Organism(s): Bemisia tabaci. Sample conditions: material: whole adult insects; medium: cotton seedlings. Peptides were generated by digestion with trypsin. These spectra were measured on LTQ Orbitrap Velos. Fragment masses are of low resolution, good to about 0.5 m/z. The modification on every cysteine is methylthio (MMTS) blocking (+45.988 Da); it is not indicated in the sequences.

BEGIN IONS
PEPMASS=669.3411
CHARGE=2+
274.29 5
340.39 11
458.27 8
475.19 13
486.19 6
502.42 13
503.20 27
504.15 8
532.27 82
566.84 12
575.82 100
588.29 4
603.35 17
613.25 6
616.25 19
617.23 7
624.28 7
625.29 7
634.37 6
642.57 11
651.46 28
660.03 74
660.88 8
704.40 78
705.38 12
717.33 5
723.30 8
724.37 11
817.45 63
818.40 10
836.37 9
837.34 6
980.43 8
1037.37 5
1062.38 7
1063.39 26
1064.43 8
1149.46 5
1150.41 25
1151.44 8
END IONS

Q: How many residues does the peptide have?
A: 12 amino acid residues.

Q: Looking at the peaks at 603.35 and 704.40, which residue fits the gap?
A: The distance between the peaks is 101.05, which fits the residue mass of threonine (T), 101.05.

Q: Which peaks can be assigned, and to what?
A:
502.42  y4
603.35  y5 +T
704.40  y6 +T
817.45  y7 +I
980.43  y8 +Y
634.37  b6
836.37  b8 +TT
503.20  b5-H2O
616.25  b6-H2O
717.33  b7-H2O
660.03  parent-H2O++
705.38  y6 isotope

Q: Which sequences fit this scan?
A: EGNGYITTDVLR
Certainty: very strong, 99%

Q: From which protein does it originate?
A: EF-hand domain-containing protein (BEMITA_LOCUS9117, A0A9P0F5Y6), residues 112 to 123 (other genes whose proteins hold it: 2).

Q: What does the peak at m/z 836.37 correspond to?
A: Assignment for m/z 836.37: b8, i.e. the first 8 residues (EGNGYITT), charge 1+.

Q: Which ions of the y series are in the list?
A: y4, y5, y6, y7 and y8.